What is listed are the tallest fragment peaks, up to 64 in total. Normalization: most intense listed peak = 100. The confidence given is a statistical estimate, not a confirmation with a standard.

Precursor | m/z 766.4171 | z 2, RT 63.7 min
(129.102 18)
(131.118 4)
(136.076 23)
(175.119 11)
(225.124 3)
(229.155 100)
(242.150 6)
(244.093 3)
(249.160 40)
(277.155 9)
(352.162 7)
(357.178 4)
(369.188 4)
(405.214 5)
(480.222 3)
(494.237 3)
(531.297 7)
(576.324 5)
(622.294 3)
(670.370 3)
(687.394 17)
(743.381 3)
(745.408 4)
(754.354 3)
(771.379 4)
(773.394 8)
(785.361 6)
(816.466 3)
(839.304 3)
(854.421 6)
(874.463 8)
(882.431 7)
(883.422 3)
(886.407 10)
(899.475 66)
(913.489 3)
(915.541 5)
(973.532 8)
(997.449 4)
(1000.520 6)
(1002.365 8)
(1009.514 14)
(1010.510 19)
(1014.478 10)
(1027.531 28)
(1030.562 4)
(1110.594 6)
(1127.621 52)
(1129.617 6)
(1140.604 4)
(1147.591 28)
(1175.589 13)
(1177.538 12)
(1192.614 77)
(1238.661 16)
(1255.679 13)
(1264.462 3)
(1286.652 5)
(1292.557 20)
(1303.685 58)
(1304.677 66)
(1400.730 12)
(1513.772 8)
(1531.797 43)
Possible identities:
1) YIQPDRPASFKPL | 0.99
Modifications: none
Formula: C72H110N18O19
Calculated monoisotopic mass: 1530.8195 Da
Precursor mass error: +0.1 ppm
Share of listed intensity explained: 52%
Bond coverage: 8 of 12
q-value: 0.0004
Source protein: Protein FAM154B (g.17427, A0A1B6FNK7)
Protein positions: 31-43
Fragment ions: 229.155 -> y2, 915.541 -> y8, 1030.562 -> y9, 1127.621 -> y10, 1255.679 -> y11, 277.155 -> b2, 405.214 -> b3, 773.394 -> b6, 1175.589 -> b10, 1303.685 -> b11, 1400.730 -> b12, 1110.594 -> y10-17, 1238.661 -> y11-17, 1010.510 -> b9-18, 1286.652 -> b11-17, 249.160 -> a2, 1147.591 -> a10, 242.150 -> internal-IQ, 369.188 -> internal-PDR, 531.297 -> internal-PASFK, 136.076 -> Y immonium, 1304.677 -> b11 iso1

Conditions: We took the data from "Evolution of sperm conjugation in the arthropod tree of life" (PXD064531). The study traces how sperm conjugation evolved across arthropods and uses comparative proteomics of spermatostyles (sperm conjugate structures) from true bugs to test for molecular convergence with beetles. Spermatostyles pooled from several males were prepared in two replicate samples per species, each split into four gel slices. Conditions of this sample: organism: Cuerna striata; material: spermatostyles (pooled from several males); extract: SDS-PAGE gel slice, in-gel tryptic digest; fraction: gel slice 2. Proteins were subjected to digestion with trypsin. Tandem mass spectra were obtained on Orbitrap Fusion Lumos.